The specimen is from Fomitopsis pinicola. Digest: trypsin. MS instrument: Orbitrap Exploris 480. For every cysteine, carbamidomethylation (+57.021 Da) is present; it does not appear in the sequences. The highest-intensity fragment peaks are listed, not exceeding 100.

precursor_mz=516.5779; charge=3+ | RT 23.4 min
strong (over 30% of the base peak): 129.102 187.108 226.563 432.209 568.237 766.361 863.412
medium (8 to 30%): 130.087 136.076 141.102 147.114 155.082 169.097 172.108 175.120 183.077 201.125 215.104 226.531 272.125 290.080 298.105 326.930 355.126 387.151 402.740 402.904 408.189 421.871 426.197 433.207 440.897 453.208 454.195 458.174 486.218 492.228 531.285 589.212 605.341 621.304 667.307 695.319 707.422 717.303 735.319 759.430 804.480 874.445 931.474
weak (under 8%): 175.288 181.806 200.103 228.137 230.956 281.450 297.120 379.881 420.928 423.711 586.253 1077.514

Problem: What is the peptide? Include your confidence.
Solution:
  QADGVDVPACEMKK [99%]

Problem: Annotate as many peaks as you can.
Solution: 129.102 = y1-H2O | 130.087 = y1-NH3 | 141.102 = int. PA-CO | 147.114 = y1 | 169.097 = int. PA | 172.108 = a2 | 183.077 = b2-NH3 | 187.108 = int. VD-CO | 200.103 = b2 | 215.104 = int. VD | 272.125 = int. DGV | 290.080 = int. CE | 297.120 = b3-H2O | 298.105 = b3-NH3 | 355.126 = b4-NH3 | 387.151 = int. DGVD | 432.209 = y7++ | 453.208 = b5-H2O | 454.195 = b5-NH3 | 458.174 = int. PACE | 568.237 = b6-H2O | 586.253 = b6 | 589.212 = int. PACEM | 667.307 = b7-H2O | 695.319 = y5 | 717.303 = int. PACEMK | 766.361 = y6 | 863.412 = y7 | 1077.514 = y9